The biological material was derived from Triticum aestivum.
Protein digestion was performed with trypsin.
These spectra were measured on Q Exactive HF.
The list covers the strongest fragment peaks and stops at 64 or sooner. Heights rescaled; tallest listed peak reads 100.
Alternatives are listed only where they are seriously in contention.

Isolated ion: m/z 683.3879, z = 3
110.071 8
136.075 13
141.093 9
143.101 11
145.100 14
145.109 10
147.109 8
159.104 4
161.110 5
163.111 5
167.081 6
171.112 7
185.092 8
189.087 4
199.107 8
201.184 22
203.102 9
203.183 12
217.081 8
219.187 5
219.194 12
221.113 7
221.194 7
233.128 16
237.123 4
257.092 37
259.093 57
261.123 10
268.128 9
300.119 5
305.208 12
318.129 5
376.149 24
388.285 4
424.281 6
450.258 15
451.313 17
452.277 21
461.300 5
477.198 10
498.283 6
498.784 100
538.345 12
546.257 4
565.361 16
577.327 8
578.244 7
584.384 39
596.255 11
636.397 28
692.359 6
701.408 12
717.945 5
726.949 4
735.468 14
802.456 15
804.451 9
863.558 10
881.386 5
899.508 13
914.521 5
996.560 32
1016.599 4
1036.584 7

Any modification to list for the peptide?
Yes, specifically an iTRAQ 8-plex tag on the N-terminus and an iTRAQ 8-plex tag on K5.

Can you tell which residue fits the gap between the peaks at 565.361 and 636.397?
The gap equals 71.036 and corresponds to alanine (A), which has a residue mass of 71.037.

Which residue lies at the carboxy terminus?
Threonine, symbol T.

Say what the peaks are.
221.113: y2 +TT
596.255: y5 +PYD
881.386: y8 +PST
452.277: b1 +(itraq8)-F
565.361: b2 +L
636.397: b3 +A
735.468: b4 +V
584.384: b5^2+ +K(itraq8)
726.949: b8^2+ +PST
914.521: b11^2+ +PYD
203.102: y2-18
318.129: y3-18
578.244: y5-18
717.945: b8-18^2+
424.281: a1
376.149: internal PYD
477.198: internal TPYD
136.075: imm(Y)
305.208: tag ion

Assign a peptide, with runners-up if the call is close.
(itraq8)-FLAVK(itraq8)PSTPYDTT
Confidence: very high, 99%

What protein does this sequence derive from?
Glucose-6-phosphate isomerase (LOC123187500, A0A3B5XU98), residues 550 to 562; the same sequence is also encoded elsewhere (other genes: 3).

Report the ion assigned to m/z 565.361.
Identity of m/z 565.361: b2 - the first 2 residues (FL), charge 1+.